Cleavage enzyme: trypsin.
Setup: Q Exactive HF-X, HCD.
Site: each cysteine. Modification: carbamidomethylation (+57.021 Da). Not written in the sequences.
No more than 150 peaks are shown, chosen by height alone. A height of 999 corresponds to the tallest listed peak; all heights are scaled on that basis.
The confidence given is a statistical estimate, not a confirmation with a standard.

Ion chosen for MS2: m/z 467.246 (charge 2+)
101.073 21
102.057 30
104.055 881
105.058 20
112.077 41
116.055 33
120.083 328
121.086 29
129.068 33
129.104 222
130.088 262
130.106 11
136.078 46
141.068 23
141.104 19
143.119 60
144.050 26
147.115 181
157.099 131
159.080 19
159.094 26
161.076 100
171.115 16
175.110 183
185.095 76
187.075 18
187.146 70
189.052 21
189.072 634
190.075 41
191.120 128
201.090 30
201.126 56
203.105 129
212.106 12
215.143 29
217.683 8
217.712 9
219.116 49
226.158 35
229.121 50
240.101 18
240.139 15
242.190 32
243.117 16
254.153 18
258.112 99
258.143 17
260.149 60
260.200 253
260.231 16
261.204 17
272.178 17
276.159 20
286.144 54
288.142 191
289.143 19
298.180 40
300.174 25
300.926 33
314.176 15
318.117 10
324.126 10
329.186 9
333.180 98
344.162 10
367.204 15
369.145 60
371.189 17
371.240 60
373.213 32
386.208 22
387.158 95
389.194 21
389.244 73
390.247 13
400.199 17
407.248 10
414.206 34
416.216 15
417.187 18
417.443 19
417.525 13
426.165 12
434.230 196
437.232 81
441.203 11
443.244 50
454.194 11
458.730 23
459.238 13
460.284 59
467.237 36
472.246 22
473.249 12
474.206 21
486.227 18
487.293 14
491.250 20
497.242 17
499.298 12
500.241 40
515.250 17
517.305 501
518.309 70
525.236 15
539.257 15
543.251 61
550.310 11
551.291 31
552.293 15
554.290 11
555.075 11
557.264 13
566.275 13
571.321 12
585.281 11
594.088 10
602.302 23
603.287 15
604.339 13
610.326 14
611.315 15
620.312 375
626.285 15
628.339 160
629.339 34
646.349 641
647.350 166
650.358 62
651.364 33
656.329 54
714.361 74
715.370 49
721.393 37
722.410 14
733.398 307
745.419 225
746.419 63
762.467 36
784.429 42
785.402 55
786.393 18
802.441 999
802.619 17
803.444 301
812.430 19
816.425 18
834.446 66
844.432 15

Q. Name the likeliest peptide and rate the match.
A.
1. MGVEGAELK [99%]

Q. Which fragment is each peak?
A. y8+ (802.441); imm M (104.055); y6+ (646.349); b2+ (189.072); y5+ (517.305); y8+ isotope (803.444); y1-NH3+ (130.088); y2+ (260.200); y7+ (745.419); y1-H2O+ (129.104); b3+ (288.142); y1+ (147.115); y6+ isotope (647.350); y6-H2O+ (628.339); int(GV) (157.099); a2+ (161.076); int(EGA) (258.112); int(EGAE) (387.158); y3+ (389.244); y5+ isotope (518.309); y7+ isotope (746.419); a3+ (260.149); y4+ (460.284); int(VE-CO) (201.126); int(GVE) (286.144); int(VE) (229.121); y8-H2O+ (784.429); b2+ isotope (190.075); y6-H2O+ isotope (629.339); int(GA) (129.068); y2-H2O+ (242.190); y7++ (373.213); imm E (102.057); int(AE) (201.090); precursor-NH3++ (458.730); int(GA-CO) (101.073); a4+ (389.194); b5+ (474.206); imm M isotope (105.058); int(EG-CO) (159.080); b3+ isotope (289.143); int(EGA-H2O) (240.101); b4+ (417.187); int(EG) (187.075); y2+ isotope (261.204); int(AEL) (314.176); y3+ isotope (390.247); y5-H2O+ (499.298); y1-H2O+ isotope (130.106)

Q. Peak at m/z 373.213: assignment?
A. m/z 373.213 corresponds to y7++, i.e. the last 7 residues (VEGAELK), charge 2+.

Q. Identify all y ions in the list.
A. y1, y2, y3, y4, y5, y6, y7 and y8.

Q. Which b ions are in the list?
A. b2, b3, b4 and b5.